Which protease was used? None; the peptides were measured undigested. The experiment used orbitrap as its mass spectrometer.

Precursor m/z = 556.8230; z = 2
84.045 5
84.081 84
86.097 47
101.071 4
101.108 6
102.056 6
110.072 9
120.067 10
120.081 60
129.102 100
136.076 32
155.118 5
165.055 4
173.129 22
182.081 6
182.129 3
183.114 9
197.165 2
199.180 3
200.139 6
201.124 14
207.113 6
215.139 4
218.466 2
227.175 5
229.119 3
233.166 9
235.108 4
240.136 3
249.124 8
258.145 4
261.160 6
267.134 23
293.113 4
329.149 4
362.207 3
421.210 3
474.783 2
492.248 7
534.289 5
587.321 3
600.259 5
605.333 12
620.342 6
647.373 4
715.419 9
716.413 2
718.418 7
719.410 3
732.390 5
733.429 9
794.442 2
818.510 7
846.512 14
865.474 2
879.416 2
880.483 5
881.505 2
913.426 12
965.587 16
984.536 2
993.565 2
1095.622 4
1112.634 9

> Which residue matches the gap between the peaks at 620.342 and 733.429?
With a residue mass of 113.084, leucine or isoleucine (L/I) matches the gap of 113.087.

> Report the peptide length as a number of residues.
A total of 9 residues.

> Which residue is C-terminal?
Threonine, symbol T.

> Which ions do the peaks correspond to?
120.067 y1 +T | 267.134 y2 +F | 984.536 y8 | 200.139 b2 +KA | 492.248 b4 +YE | 620.342 b5 +K | 733.429 b6 +I | 846.512 b7 +L | 993.565 b8 +F | 102.056 y1-H2O | 249.124 y2-H2O | 362.207 y3-H2O | 182.129 b2-H2O | 183.114 b2-NH3 | 715.419 b6-H2O | 101.108 a1 | 965.587 a8 | 1112.634 precursor | 421.210 YEK internal | 84.045 imm E-H2O | 84.081 imm K-NH3 | 86.097 imm L/I | 120.081 imm F | 136.076 imm Y

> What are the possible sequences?
  KAYEKILFT | high

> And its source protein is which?
26S proteasome non-ATPase regulatory subunit 8 (PSMD8, P48556), residues 277 to 285.